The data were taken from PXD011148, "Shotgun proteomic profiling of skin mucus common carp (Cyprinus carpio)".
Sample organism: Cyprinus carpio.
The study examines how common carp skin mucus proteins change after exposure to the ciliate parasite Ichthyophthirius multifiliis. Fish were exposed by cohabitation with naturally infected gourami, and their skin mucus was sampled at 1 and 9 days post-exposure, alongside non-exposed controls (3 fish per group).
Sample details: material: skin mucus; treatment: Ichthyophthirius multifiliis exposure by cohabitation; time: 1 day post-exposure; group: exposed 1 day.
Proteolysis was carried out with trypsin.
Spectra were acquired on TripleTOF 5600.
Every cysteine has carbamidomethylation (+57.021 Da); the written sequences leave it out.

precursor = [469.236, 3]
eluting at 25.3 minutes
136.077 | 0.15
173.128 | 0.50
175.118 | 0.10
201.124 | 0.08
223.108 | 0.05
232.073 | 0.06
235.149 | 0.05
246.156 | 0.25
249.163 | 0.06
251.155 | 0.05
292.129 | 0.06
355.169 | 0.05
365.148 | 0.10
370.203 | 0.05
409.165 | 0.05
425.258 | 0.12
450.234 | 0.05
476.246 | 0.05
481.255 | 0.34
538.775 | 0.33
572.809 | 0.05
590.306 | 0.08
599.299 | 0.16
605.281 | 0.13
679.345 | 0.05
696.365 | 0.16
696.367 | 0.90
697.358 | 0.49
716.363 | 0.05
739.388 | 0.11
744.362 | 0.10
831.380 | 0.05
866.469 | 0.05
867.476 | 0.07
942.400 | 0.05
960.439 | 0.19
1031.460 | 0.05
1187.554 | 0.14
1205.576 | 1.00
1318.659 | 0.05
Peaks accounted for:
  175.118 y1 +R
  246.156 y2 +A
  476.246 y4 +TE
  481.255 y8^2
  538.775 y9^2 +D
  1205.576 y10 +E
  1318.659 y11 +L
  201.124 b2 +SL
  744.362 y6-17
  1187.554 y10-18
  173.128 a2
Leading candidate: SLEDSLRETEAR
Confidence: secure
Chemical formula: C56H96N18O24
Calculated mass: 1404.6845 Da
Intensity explained: 45%
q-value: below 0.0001
Measured neutral mass: 1404.686 Da
Residues the ladder does not order: S5-E8, T9-E10